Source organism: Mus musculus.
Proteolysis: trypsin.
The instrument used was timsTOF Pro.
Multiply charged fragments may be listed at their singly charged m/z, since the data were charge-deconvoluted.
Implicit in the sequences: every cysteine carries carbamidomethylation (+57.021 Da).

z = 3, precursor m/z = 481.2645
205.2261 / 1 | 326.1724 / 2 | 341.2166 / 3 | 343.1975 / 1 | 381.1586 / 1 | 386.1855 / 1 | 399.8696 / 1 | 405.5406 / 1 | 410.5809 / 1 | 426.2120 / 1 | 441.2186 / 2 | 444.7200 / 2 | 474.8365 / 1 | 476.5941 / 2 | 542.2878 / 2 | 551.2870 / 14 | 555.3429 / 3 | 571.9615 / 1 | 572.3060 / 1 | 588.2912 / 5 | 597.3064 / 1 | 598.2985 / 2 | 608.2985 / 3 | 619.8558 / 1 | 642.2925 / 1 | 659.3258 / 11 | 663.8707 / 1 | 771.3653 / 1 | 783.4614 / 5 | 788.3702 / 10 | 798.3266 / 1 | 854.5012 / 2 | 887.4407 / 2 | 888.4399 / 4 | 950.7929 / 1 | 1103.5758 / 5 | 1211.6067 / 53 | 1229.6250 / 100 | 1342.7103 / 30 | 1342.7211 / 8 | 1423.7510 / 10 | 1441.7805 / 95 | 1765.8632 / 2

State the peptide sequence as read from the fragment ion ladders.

Precursor neutral mass is 1440.772 Da (m/z 481.2645, charge state 3+).

Starting from water plus a proton (19.018), the y series reads from the C-terminus:
y? 441.2186: +422.2008 = a gap, left open
y? 588.2912: +147.0726 = F
y? 659.3258: +71.0346 = A
y? 788.3702: +129.0444 = E
y? 887.4407: +99.0705 = V
y? 1229.6250: +342.1843 = possibly R + W
y? 1342.7103: +113.0853 = L/I
End of the y ladder to MH+: 99.07 = V

b ladder, read from the N-terminal end, beginning with a proton (1.007):
b? 341.2166: +340.2093 = a gap, left open
b? 555.3429: +214.1263 = possibly L/I + T
b? 783.4614: +228.1185 = possibly D + L/I, or E + V
b? 854.5012: +71.0398 = A

b 341.2166 plus y 1229.6250 differs from the neutral mass plus two protons by 128.06 = Q

So far the sequence reads VLQ{214.1263}VEAF{422.2008}, with masses in place of the unread parts. Any L could be I.

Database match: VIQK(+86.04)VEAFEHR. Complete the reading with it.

- K(+86.04): calculated 214.132, observed 214.1263
- EHR: calculated 422.203, observed 422.2008
Total: 1440.773 Da calculated, 1440.772 Da from the precursor.

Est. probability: 0.90
What each peak is: 441.2186: y3, 588.2912: y4, 659.3258: y5, 788.3702: y6, 887.4407: y7, 551.2870: y8 2+, 1229.6250: y9, 1342.7103: y10, 341.2166: b3, 555.3429: b4, 783.4614: b6, 854.5012: b7, 642.2925: y5-NH3, 542.2878: y8-H2O 2+, 1211.6067: y9-H2O, 1441.7805: prec, 343.1975: int(QK(+86.04))